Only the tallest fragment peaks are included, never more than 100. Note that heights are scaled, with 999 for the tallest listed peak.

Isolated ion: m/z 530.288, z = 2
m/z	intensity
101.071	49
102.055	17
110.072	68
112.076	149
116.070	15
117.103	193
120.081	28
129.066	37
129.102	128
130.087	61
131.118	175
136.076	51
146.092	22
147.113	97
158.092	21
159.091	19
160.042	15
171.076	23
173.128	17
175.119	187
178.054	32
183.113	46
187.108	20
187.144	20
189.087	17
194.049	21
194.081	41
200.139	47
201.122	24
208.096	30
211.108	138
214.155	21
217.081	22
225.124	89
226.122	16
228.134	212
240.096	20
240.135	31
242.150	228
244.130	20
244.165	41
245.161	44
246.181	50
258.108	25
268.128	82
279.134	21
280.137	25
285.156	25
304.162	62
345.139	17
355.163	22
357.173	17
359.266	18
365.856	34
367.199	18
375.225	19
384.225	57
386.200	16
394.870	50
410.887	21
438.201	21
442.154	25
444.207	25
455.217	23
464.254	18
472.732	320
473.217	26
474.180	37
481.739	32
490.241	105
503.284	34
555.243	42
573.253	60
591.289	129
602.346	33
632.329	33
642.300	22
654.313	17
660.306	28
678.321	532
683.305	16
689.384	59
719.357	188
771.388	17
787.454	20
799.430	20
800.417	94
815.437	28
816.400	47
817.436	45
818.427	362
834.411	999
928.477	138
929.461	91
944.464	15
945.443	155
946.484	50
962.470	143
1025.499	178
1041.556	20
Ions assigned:
y1 147.113
y2 246.181
y3 375.225
y4 503.284
y5 632.329
y6 719.357
y7 818.427
y8 946.484
b2 242.150
y1-H2O 129.102
y1-NH3 130.087
y7-H2O 800.417
y8-H2O 928.477
y8-NH3 929.461
b2-NH3 225.124
a2 214.155
internal SEQ 345.139
internal QVSE 444.207
internal SEQE 474.180
immonium Q 101.071
immonium E 102.055
Best candidate: IQVSEQEVK (very strong, 99%)
Mods: none | Calculated monoisotopic mass: 1058.5608 Da | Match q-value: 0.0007 | Residues whose order the peaks leave open: none

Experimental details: Proteins were proteolysed with trypsin. These are deconvoluted peaks, so an ion of higher charge, the precursor included, can appear at its 1+ m/z.